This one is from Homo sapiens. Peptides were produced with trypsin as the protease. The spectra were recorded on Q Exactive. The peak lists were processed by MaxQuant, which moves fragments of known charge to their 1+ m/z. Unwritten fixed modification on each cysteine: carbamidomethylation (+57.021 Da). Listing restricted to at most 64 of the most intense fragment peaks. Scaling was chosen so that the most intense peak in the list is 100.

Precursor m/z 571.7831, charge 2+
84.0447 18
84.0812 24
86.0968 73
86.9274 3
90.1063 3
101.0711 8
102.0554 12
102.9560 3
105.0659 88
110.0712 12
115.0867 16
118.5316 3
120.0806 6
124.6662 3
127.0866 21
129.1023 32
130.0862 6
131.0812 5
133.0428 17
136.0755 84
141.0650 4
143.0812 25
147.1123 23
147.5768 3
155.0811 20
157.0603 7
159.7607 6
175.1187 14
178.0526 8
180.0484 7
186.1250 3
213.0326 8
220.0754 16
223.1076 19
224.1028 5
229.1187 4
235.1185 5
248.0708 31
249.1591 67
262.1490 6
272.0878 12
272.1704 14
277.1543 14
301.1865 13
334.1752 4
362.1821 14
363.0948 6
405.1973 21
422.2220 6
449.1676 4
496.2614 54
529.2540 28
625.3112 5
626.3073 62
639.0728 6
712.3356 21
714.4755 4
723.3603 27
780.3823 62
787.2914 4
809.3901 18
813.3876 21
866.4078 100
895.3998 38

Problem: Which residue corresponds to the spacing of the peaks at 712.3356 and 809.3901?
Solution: A difference of 97.0545 is observed; it matches proline (P), residue mass 97.0528.

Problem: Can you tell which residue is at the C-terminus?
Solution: Arginine [R].

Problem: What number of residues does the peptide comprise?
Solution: The peptide is 10 residues long.

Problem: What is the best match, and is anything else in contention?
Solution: LYGPSEPHSR (very high)

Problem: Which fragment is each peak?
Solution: 84.0447 -> E-H2O immonium, 86.0968 -> L/I immonium, 102.0554 -> E immonium, 110.0712 -> H immonium, 136.0755 -> Y immonium, 175.1187 -> y1+, 249.1591 -> a2+, 262.1490 -> y2+, 277.1543 -> b2+, 334.1752 -> b3+, 405.1973 -> y7++, 496.2614 -> y4+, 712.3356 -> y6+, 809.3901 -> y7+, 866.4078 -> y8+

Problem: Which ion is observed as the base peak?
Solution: The ion at m/z 866.4078 is y8+, corresponding to the last 8 residues (GPSEPHSR), charge 1+.